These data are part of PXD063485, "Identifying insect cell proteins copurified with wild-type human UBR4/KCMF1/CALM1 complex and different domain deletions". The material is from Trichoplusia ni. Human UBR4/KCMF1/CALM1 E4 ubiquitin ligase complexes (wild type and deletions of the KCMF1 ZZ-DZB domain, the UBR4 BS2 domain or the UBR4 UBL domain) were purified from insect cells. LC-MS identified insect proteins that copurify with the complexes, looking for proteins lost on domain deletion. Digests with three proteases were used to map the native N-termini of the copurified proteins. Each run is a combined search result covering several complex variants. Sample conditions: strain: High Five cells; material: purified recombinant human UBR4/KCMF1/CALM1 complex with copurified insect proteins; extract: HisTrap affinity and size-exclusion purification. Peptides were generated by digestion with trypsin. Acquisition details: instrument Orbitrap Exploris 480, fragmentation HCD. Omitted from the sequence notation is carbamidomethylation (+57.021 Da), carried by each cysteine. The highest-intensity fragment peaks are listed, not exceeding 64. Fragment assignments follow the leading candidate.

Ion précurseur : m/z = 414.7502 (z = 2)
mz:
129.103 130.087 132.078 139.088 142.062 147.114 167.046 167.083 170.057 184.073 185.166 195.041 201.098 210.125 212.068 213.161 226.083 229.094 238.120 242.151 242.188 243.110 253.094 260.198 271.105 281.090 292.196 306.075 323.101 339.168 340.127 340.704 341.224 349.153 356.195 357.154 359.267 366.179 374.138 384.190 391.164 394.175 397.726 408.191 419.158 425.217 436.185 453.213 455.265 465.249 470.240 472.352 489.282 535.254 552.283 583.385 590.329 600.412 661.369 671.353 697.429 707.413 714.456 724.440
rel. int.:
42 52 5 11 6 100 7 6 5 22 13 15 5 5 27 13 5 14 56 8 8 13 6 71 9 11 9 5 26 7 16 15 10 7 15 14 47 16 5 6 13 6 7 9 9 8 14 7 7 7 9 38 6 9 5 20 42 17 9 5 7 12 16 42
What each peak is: y1 = 147.114, y2 = 260.198, y3 = 359.267, y4 = 472.352, y5 = 600.412, y6 = 714.456, b2 = 229.094, b3 = 357.154, b4 = 470.240, y1-H2O = 129.103, y1-NH3 = 130.087, y2-H2O = 242.188, y5-NH3 = 583.385, y5-NH3^2+ = 292.196, y6-NH3 = 697.429, b2-NH3 = 212.068, b3-NH3 = 340.127, b4-NH3 = 453.213, b5-NH3 = 552.283, a2 = 201.098, internal LV-CO = 185.166, internal LV = 213.161, internal QL = 242.151, internal NQ = 243.110, internal NQL = 356.195, internal NQLV = 455.265
Putative IDs:
1. NNQLVIK, 0.99
PTMs: none
Formula: C36H65N11O11
Intensity explained: 56%
Bonds covered: 6 of 6
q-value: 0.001
Protein's organism: Trichoplusia ni
Observed mass: 827.486 Da
Order not fixed by the main ion series: none